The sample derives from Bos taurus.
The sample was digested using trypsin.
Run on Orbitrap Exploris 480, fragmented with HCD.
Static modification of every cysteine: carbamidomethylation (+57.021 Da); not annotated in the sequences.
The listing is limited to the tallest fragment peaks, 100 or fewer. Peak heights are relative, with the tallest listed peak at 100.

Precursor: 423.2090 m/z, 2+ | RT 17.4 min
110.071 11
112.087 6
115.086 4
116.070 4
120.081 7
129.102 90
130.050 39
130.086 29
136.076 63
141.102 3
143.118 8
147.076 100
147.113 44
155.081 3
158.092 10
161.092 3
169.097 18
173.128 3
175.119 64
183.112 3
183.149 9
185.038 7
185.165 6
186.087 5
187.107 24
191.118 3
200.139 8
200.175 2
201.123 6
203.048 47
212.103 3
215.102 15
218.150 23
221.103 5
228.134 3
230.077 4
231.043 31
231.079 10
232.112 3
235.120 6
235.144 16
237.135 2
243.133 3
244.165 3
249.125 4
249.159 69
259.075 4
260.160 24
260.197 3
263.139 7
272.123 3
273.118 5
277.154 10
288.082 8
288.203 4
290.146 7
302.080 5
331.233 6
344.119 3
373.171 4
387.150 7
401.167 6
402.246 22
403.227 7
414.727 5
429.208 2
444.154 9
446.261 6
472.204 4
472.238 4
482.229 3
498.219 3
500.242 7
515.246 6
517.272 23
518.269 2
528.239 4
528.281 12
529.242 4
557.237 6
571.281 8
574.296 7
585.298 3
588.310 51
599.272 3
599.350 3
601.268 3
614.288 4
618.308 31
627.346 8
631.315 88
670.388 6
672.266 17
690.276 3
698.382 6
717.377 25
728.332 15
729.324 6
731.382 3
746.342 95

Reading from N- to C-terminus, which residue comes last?
Arginine, R.

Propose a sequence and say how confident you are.
  VDGGDNIR (99%)

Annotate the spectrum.
112.087 -> imm. R-NH3, 158.092 -> y1-NH3, 175.119 -> y1, 187.107 -> a2, 215.102 -> b2, 230.077 -> internal-DGG, 272.123 -> b3, 288.203 -> y2, 344.119 -> internal-GGDN, 402.246 -> y3, 500.242 -> y4-NH3, 517.272 -> y4, 574.296 -> y5, 614.288 -> y6-NH3, 631.315 -> y6, 728.332 -> y7-H2O, 746.342 -> y7

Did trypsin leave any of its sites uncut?
There are none.

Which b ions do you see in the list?
b2 and b3.

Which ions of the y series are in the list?
y1, y2, y3, y4, y5, y6 and y7.

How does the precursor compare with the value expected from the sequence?
The m/z calculates to 423.2092, so the error is -0.5 ppm.